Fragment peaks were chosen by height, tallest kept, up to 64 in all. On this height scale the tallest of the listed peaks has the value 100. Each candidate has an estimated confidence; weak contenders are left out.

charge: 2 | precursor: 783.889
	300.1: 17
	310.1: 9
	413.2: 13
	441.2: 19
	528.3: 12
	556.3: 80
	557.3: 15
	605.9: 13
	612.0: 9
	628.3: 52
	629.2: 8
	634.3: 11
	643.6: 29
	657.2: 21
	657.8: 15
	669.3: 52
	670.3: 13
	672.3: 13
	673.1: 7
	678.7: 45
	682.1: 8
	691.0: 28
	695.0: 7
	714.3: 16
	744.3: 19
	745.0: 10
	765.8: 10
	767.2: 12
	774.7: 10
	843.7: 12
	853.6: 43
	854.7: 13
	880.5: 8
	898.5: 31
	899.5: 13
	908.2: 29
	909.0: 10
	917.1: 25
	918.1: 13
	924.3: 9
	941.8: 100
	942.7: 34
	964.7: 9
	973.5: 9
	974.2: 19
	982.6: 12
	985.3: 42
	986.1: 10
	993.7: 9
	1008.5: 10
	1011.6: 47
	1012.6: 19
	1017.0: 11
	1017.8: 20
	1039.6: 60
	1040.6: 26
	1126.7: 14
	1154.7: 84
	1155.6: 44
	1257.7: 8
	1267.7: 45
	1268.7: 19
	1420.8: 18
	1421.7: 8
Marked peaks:
y2: 310.1
y3: 441.2
y4: 556.3
y5: 669.3
y7: 853.6
y8: 982.6
y9: 1039.6
y10: 1154.7
y11: 1267.7
y12++: 691.0
b3: 300.1
b4: 413.2
b5: 528.3
b7: 714.3
b9: 898.5
b10: 1011.6
b11: 1126.7
b12: 1257.7
b13: 1420.8
y12-H2O++: 682.1
b9-H2O: 880.5
b10-H2O: 993.7
y5 isotope: 670.3
y7 isotope: 854.7
b9 isotope: 899.5
b10 isotope: 1012.6
y9 isotope: 1040.6
y10 isotope: 1155.6
y11 isotope: 1268.7
b13 isotope: 1421.7
ID: GEIIDGEALLDMYK [firm]
Modified residues: none
Theoretical neutral mass: 1565.7647 Da
Intensity explained: 54%
Backbone bonds with an ion: 11 of 13
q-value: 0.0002
From protein: Phosphoglycerate dehydrogenase (CHLRE_07g344550v5, A0A2K3DKU5)
Measured neutral mass: 1565.763 Da
Residues the ladder does not order: G1-E2, A8-L9

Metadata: Sampled organism(s): Chlamydomonas reinhardtii. Experimental condition: run type: fraction series; strain: UTEX 2337 (cell wall-less); material: whole cells; extract: nuclear extract (CelLytic PN kit); method: size exclusion fractionation (BioSep-SEC-s4000), Orbitrap Fusion; fraction: 27. Protein digestion was performed with trypsin. Fragment m/z values are accurate only to about 0.5.